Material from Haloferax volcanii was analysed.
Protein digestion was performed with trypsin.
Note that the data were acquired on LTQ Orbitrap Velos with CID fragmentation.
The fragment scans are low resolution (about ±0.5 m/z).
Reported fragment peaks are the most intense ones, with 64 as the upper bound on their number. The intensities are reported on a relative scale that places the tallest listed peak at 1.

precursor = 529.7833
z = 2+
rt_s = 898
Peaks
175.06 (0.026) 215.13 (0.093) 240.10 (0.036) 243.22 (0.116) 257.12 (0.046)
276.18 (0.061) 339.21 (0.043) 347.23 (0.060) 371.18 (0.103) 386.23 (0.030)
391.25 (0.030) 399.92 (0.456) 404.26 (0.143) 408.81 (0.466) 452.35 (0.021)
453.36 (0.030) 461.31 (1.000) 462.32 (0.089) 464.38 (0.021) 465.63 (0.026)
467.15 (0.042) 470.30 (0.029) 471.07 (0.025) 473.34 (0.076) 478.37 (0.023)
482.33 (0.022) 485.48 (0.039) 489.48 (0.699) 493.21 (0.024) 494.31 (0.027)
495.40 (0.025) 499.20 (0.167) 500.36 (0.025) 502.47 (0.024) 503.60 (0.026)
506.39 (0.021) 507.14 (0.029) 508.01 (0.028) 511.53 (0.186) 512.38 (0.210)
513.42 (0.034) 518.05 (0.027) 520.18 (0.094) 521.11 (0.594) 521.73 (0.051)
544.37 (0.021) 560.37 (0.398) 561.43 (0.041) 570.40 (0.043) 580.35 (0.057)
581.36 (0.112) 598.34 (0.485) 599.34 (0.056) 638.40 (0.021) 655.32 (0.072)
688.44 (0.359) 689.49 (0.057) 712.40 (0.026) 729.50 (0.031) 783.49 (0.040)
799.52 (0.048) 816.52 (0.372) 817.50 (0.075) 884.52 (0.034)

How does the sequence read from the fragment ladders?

The precursor m/z of 529.7833 at charge 2+ translates to a neutral mass of 1057.552 Da.

y ions read from the C-terminal end; the starting point is water plus a proton (19.018):
y1 175.06: +156.04 = R
y2 276.18: +101.12 = T
y3 347.23: +71.05 = A
y4 404.26: +57.03 = G
y5 461.31: +57.05 = G
y6 560.37: +99.06 = V
y7 688.44: +128.07 = K/Q
y8 816.52: +128.08 = K/Q
Difference between MH+ and the last y ion: 242.04 = a mass that would fit E + L/I, or K/Q + N

Take a proton (1.007) as the start and read the b series from the N-terminus:
b2 243.22: +242.21 = a mass that would fit E + L/I, or K/Q + N
b3 371.18: +127.96 = K/Q
b4 499.20: +128.02 = K/Q
b5 598.34: +99.14 = V
b6 655.32: +56.98 = G
b7 712.40: +57.08 = G
b8 783.49: +71.09 = A
b9 884.52: +101.03 = T
From the final b ion to the whole peptide (MH+ minus water): 156.03 = R

Together the steps give <gap 242.21>(K/Q)(K/Q)VGGATR, with each open stretch written as its mass.

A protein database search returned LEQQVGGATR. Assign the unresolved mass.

LE accounts for the 242.21 gap (calc. 242.127).
Its calculated mass is 1057.552 Da, and the precursor gives 1057.552.

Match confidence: firm
Peak assignments: y5 461.31, precursor-H2O++ 521.11, b5 598.34, y8++ 408.81, y8-H2O++ 399.92, y6 560.37, y8 816.52, y7 688.44, b4 499.20, y4 404.26, b2 243.22, b5-NH3 581.36, b3 371.18, a2 215.13, y5 M+1 462.32, y8 M+1 817.50, b6 655.32, y2 276.18, y3 347.23, b5-H2O 580.35, y7 M+1 689.49, b5 M+1 599.34, y8-NH3 799.52, a5 570.40, y6 M+1 561.43, b8 783.49, b9 884.52, y4-H2O 386.23, b7 712.40, y1 175.06, b4 M+1 500.36, b4-NH3 482.33, b6-NH3 638.40